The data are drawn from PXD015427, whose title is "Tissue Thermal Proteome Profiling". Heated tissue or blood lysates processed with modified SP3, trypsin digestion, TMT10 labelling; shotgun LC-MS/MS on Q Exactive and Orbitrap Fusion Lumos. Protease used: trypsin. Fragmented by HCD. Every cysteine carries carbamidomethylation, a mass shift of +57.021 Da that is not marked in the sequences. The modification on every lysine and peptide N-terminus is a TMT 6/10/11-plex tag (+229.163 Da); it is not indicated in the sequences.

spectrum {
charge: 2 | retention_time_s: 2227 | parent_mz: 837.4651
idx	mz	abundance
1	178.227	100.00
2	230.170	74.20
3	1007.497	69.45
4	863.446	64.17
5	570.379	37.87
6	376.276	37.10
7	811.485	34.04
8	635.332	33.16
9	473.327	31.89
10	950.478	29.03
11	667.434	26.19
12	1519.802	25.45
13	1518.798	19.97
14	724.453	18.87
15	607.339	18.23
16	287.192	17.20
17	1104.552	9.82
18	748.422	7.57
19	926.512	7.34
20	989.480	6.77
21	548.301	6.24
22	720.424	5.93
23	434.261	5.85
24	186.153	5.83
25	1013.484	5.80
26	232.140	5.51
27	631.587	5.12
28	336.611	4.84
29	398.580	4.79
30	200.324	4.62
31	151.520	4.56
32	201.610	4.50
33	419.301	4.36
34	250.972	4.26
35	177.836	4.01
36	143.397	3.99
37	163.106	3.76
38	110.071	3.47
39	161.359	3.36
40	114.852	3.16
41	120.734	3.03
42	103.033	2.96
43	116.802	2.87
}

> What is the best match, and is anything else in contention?
GFGGSIDSGPPPK
Match confidence: 99%

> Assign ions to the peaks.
[(376.276, "y1+"), (473.327, "y2+"), (570.379, "y3+"), (667.434, "y4+"), (724.453, "y5+"), (811.485, "y6+"), (926.512, "y7+"), (287.192, "b1+"), (434.261, "b2+"), (548.301, "b4+"), (635.332, "b5+"), (748.422, "b6+"), (863.446, "b7+"), (950.478, "b8+"), (1007.497, "b9+"), (1104.552, "b10+"), (989.480, "b9-H2O+"), (607.339, "a5+"), (720.424, "a6+"), (230.170, "cleaved tag")]